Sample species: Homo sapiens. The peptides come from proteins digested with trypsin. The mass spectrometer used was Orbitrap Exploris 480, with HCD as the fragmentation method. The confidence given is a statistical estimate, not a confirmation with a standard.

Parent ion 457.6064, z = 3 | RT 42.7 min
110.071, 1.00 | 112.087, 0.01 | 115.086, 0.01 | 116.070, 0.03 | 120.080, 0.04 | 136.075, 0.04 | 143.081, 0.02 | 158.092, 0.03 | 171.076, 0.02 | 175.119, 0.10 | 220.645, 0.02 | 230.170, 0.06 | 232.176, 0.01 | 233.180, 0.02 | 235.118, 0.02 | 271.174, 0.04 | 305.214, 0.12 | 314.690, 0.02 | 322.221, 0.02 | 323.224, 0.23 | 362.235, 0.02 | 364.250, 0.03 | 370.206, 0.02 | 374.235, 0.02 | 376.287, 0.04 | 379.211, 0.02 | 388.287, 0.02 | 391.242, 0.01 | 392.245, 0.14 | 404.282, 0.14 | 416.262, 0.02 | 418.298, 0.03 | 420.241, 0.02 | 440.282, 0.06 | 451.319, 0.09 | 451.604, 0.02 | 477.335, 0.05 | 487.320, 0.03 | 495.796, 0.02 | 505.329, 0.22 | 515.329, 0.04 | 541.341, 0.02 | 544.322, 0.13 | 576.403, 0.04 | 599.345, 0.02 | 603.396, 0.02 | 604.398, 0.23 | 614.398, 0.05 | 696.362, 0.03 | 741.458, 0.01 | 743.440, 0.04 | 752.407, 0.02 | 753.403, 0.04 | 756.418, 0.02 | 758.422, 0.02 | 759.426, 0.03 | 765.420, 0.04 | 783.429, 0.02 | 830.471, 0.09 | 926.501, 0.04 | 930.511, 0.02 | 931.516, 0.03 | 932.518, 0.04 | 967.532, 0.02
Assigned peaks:
175.119,y(1)
416.262,y(3)
515.329,y(4)
614.398,y(5)
743.440,y(6)
830.471,y(7)
967.532,y(8)
404.282,b(1)
541.341,b(2)
271.174,b(2)²⁺
314.690,b(3)²⁺
379.211,b(4)²⁺
158.092,y(1)-NH3
370.206,b(4)-H2O²⁺
376.287,a(1)
451.604,p-H2O³⁺
110.071,H immonium
112.087,R-NH3 immonium
305.214,cleaved tag
Ranked matches:
1) [+304.2071]-VHSEVVQIR	0.99
Precursor mass error: -2.1 ppm; Share of listed intensity explained: 47%; Cleavages seen: 7 of 8; Protein match: Ankycorbin (RAI14, Q9P0K7); Residues: 817-825; Observed mass: 1369.797 Da; Stretches of unproven order: Q7-I8